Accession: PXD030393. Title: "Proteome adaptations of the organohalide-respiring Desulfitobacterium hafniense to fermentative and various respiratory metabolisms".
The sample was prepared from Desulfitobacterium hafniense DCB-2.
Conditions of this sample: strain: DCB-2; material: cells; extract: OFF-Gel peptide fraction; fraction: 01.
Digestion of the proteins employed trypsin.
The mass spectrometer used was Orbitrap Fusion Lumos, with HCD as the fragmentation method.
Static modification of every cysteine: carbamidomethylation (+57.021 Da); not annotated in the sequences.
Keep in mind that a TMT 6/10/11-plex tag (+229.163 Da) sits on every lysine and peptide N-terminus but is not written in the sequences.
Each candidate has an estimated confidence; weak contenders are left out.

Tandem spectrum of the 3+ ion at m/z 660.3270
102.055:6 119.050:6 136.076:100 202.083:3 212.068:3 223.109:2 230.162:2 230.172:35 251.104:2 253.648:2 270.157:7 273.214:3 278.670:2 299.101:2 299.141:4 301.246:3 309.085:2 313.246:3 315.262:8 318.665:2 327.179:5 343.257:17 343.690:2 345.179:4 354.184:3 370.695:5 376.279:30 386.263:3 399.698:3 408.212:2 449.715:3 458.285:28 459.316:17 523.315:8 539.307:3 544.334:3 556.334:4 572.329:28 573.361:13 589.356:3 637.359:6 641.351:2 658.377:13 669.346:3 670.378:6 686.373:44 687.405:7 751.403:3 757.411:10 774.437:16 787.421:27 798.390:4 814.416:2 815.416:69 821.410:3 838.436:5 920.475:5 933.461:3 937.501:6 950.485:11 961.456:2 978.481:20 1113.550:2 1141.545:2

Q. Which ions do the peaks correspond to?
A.
  376.279 y(1) +K
  523.315 y(2) +M[Oxidation]
  637.359 y(3) +N
  751.403 y(4) +N
  838.436 y(5) +S
  343.257 b(1) +I
  458.285 b(2) +D
  572.329 b(3) +N
  686.373 b(4) +N
  815.416 b(5) +E
  978.481 b(6) +Y
  1141.545 b(7) +Y
  459.316 y(2)-CH4SO
  253.648 y(2)-NH3++
  573.361 y(3)-CH4SO
  687.405 y(4)-CH4SO
  774.437 y(5)-CH4SO
  821.410 y(5)-NH3
  937.501 y(6)-CH4SO
  669.346 b(4)-NH3
  798.390 b(5)-NH3
  961.456 b(6)-NH3
  315.262 a(1)
  544.334 a(3)
  658.377 a(4)
  787.421 a(5)
  950.485 a(6)
  1113.550 a(7)
  202.083 internal SN
  223.109 internal YS-CO
  251.104 internal YS
  102.055 E immonium
  136.076 Y immonium
  230.172 cleaved tag

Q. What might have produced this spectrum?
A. IDNNEYYSNNM[Oxidation]K
How sure: confident

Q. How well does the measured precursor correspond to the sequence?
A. theoretical_mz=660.3242; error=+4.2 ppm.

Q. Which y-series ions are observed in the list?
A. y1, y2, y3, y4 and y5.

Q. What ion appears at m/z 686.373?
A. For m/z 686.373, the assignment is b(4): the first 4 residues (IDNN), charge 1+.

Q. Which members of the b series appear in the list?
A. b1, b2, b3, b4, b5, b6 and b7.